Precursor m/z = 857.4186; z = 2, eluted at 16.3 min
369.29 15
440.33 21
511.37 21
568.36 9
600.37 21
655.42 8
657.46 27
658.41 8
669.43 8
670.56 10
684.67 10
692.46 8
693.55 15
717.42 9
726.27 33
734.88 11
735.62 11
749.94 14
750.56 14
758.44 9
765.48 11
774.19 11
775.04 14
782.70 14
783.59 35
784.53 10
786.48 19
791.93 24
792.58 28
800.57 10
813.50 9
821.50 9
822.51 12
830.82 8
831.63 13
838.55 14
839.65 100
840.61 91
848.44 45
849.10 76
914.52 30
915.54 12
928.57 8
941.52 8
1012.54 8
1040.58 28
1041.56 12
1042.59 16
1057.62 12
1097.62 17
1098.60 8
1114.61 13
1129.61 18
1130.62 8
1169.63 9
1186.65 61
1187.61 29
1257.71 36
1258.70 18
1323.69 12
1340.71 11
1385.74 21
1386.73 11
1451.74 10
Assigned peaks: y6 (600.37), y7 +G (657.46), y8 +E (786.48), y9 +K (914.52), y10 +Q (1042.59), y11 +S (1129.61), y12 +G (1186.65), y13 +A (1257.71), y15 +GA (1385.74), y15^2+ (693.55), y16^2+ +I (749.94), b9 (800.57), b10 +K (928.57), b11 +E (1057.62), b12 +G (1114.61), b14 +PE (1340.71), y12-NH3 (1169.63), b4-NH3 (369.29), b5-NH3 (440.33), b6-NH3 (511.37), b7-NH3 (568.36), b8-NH3 (655.42), b11-NH3 (1040.58), b12-NH3 (1097.62), b14-NH3 (1323.69), b16-NH3 (1451.74), prec-H2O^2+ (848.44), y7 M+1 (658.41), y9 M+1 (915.54), b11-NH3 M+1 (1041.56), b12-NH3 M+1 (1098.60), y11 M+1 (1130.62), y12 M+1 (1187.61), y13 M+1 (1258.70), y15 M+1 (1386.73)
Interpretation: QSIGAAGSQKEGPEGANL (0.99)
Chemical formula: C70H116N22O28; Calculated monoisotopic mass: 1712.8329 Da; Precursor mass error: -6.0 ppm; Bonds covered: 11 of 17; Taxon: Homo sapiens

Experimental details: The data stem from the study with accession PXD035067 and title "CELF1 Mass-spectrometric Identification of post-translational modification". The analysed material came from Homo sapiens. The sample: strain: MCF-10A; material: cells, GFP-CELF1 immunoprecipitate gel band; genotype: overexpression of GFP-tagged wild-type CELF1; extract: chymotrypsin digest. The peptides result from digestion with chymotrypsin. MS2 spectra: CID, acquired on Orbitrap Fusion Lumos. Fragment m/z values are accurate only to about 0.5.